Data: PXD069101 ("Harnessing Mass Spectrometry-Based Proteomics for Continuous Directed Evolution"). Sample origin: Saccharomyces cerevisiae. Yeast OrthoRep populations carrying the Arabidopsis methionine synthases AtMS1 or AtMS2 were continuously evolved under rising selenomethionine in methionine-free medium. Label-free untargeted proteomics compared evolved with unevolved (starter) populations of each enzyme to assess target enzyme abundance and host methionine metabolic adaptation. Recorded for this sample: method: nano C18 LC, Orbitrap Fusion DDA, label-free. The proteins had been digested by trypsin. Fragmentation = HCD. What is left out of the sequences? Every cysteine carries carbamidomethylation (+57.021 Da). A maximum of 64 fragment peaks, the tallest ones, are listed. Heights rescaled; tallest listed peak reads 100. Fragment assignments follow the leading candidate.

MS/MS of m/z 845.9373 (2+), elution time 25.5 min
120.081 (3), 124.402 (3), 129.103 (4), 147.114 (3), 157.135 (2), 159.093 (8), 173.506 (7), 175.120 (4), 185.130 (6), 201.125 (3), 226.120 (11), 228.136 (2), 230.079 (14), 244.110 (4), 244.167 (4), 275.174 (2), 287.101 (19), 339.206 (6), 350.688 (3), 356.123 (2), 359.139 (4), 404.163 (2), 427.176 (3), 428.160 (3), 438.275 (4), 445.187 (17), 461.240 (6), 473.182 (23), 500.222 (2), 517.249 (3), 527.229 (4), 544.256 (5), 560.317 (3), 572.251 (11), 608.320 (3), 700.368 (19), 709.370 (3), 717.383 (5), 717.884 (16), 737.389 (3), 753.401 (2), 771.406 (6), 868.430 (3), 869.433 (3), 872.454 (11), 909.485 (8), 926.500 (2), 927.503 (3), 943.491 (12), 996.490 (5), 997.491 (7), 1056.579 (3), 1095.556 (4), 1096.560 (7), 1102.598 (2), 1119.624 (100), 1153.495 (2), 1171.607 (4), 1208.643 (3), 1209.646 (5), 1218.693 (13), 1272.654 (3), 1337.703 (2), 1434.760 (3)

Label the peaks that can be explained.
mz,ion
175.12,y1+ +R
608.32,y5+
909.49,y8+ +STI
1119.62,y10+ +PI
560.32,y10++
1218.69,y11+ +V
230.08,b2+ +ND
287.10,b3+ +G
473.18,b4+ +W
572.25,b5+ +V
1102.60,y10-NH3+
445.19,a4+
544.26,a5+
157.14,IA-CO internal
185.13,IA internal
201.13,IS internal
244.11,GW internal
359.14,DGW internal
120.08,Imm-F
159.09,Imm-W

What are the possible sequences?
1. NDGWVPISTIATFNR, confident, 98%

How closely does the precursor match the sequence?
The theoretical value, m/z 845.9310, yields a relative error of +7.4 ppm.

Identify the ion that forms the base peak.
That's y10+ at m/z 1119.624, in other words the last 10 residues (PISTIATFNR), charge 1+.